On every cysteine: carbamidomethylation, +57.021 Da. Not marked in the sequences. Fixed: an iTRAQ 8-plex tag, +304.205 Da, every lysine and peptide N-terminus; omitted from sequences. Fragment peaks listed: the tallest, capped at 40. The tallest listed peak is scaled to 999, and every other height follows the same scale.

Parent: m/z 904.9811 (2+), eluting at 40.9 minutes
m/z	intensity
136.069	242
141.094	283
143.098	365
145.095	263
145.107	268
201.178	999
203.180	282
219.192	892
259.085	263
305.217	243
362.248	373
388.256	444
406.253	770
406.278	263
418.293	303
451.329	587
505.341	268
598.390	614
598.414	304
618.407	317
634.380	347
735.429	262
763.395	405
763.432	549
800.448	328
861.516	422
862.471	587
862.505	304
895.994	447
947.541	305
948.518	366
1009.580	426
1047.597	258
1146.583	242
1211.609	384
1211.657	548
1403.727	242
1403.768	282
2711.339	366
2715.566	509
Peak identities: 406.253 [b1] | 598.390 [y2] | 634.380 [b3] | 800.448 [y4] | 862.471 [b5] | 895.994 [p-H2O 2+] | 1211.609 [b8] | 1403.727 [y9]
Proposed peptides:
#1 TVEEVFSDFK	99%
Mods: only the fixed ones
Molecular formula: C69[13C]14H129N17[15N]2O25
Calculated monoisotopic mass: 1807.9817 Da
Mass error: -18.8 ppm
Backbone bonds with an ion: 5 of 9
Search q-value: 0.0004
From protein: PHD finger protein ALFIN-LIKE (Ahy_B01g056254, A0A445AYD9)
Protein positions: 11-20
Organism: Arachis hypogaea
Order not shown by the fragments: V2-E3, E4-V5, S7-D8, F9-K10

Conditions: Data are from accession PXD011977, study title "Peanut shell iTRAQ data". Source organism: Arachis hypogaea. Conditions of this sample: run type: fraction series; material: shell; extract: high-pH reversed-phase peptide fraction; itraq channels: mixed treatment conditions. The digesting enzyme was trypsin. These spectra were measured on TripleTOF 5600.